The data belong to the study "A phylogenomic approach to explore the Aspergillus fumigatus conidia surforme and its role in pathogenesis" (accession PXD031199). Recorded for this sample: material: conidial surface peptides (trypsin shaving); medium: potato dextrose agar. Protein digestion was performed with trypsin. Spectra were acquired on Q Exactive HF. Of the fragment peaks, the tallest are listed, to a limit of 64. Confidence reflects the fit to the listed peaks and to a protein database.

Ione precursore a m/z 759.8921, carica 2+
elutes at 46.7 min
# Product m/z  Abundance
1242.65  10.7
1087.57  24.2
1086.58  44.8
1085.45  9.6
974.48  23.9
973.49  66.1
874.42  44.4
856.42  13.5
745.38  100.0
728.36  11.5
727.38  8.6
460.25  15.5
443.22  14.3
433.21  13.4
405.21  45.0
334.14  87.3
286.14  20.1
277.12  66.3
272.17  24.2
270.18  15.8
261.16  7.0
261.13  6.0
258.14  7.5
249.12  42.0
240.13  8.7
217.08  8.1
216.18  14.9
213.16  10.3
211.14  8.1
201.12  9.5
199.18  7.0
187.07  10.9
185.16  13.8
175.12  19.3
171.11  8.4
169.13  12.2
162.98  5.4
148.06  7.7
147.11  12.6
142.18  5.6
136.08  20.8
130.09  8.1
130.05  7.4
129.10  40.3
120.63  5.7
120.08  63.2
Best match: FEGVIVEPTSPTSR 99%
Chemical formula: C67H107N17O23
Calculated monoisotopic mass: 1517.7726 Da
Bonds covered: 8 of 13
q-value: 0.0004
Source protein: Actin cytoskeleton-regulatory complex protein END3 (NFIA_022080, A1D504)
Location: 138-151
Measured neutral mass: 1517.770 Da
Annotated peaks: immonium F 120.08, y1+ 175.12, internal VI-CO 185.16, internal EG 187.07, internal VI 213.16, a2+ 249.12, internal GVI 270.18, b2+ 277.12, internal EGV 286.14, b3+ 334.14, a4+ 405.21, b4+ 433.21, y4-NH3+ 443.22, y4+ 460.25, y7-NH3+ 728.36, y7+ 745.38, y8-H2O+ 856.42, y8+ 874.42, y9+ 973.49, y10+ 1086.58